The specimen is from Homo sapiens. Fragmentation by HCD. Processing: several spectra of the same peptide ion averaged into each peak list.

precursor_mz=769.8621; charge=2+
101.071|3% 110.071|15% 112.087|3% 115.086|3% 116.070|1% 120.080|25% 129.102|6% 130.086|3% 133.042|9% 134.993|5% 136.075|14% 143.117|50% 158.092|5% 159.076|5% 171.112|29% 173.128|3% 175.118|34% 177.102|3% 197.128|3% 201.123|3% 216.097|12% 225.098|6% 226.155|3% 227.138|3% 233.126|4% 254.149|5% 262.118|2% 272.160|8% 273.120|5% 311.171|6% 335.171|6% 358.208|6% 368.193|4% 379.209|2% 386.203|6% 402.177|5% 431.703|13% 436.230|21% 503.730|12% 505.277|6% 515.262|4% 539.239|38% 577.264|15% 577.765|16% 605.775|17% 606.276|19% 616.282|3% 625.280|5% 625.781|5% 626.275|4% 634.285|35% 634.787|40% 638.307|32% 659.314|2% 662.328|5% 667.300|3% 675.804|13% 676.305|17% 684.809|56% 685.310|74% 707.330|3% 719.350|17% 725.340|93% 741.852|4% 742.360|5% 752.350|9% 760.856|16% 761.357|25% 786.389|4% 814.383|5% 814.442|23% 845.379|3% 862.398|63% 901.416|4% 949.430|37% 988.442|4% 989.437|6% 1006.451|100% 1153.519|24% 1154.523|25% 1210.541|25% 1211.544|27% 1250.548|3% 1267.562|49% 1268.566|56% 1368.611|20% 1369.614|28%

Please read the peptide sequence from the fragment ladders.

Precursor neutral mass is 1537.710 Da (m/z 769.8621, charge state 2+).

y ladder as read from the C-terminus, with water plus a proton (19.018) as the base:
y 379.209: +360.191 = an unread stretch
y 539.239: +160.030 = a gap (could be C + G, in either order)
y 638.307: +99.068 = V
y 725.340: +87.033 = S
y 862.398: +137.058 = H
y 949.430: +87.032 = S
y 1006.451: +57.021 = G
y 1153.519: +147.068 = F
y 1210.541: +57.022 = G
y 1267.562: +57.021 = G
y 1368.611: +101.049 = T
Last y ion to MH+: 170.11 = a gap (could be A + V, or G + L/I, in either order)

Beginning at a proton (1.007), read the b ions from the N-terminus:
b2 171.112: +170.105 = a gap (could be A + V, or G + L/I, in either order)
b3 272.160: +101.048 = T
b 386.203: +114.043 = a gap consistent with N, or G + G
b 814.383: +428.180 = an unread stretch
b 901.416: +87.033 = S

Putting the steps together: [gap 170.105]TGGFGSHSV[gap 160.030][gap 360.191]. This is not a full sequence.

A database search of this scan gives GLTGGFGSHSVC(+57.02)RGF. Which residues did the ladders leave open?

170.105: GL, 170.106 by calculation
160.030: C(+57.02), 160.031 by calculation
360.191: RGF, 360.191 by calculation
The whole peptide comes to 1537.710 Da, against 1537.710 measured.

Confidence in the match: confident, 99%
What each peak is: y3 = 379.209; y4 = 539.239; y5 = 638.307; y6 = 725.340; y7 = 862.398; y7++ = 431.703; y8 = 949.430; y9 = 1006.451; y9++ = 503.730; y10 = 1153.519; y10++ = 577.264; y11 = 1210.541; y11++ = 605.775; y12 = 1267.562; y12++ = 634.285; y13 = 1368.611; y13++ = 684.809; b2 = 171.112; b3 = 272.160; b5 = 386.203; b9 = 814.383; b10 = 901.416; y6-H2O = 707.330; y7-NH3 = 845.379; y9-H2O = 988.442; y12-NH3 = 1250.548; y12-H2O++ = 625.280; y13-H2O++ = 675.804; b3-H2O = 254.149; b4-H2O = 311.171; b5-H2O = 368.193; b6-H2O = 515.262; b8-H2O = 659.314; a2 = 143.117; a5 = 358.208; a9 = 786.389; precursor-H2O++ = 760.856; int(TG) = 159.076; int(TGG) = 216.097; int(SH) = 225.098; int(GGF) = 262.118; imm H = 110.071; imm R-NH3 = 112.087; imm F = 120.080; imm C(cam) = 133.042; y10++ M+1 = 577.765; y11++ M+1 = 606.276; y12-H2O++ M+1 = 625.781; y12-H2O++ M+2 = 626.275; y12++ M+1 = 634.787; y13-H2O++ M+1 = 676.305; y13++ M+1 = 685.310; precursor-H2O++ M+1 = 761.357; y10 M+1 = 1154.523; y11 M+1 = 1211.544; y12 M+1 = 1268.566; y13 M+1 = 1369.614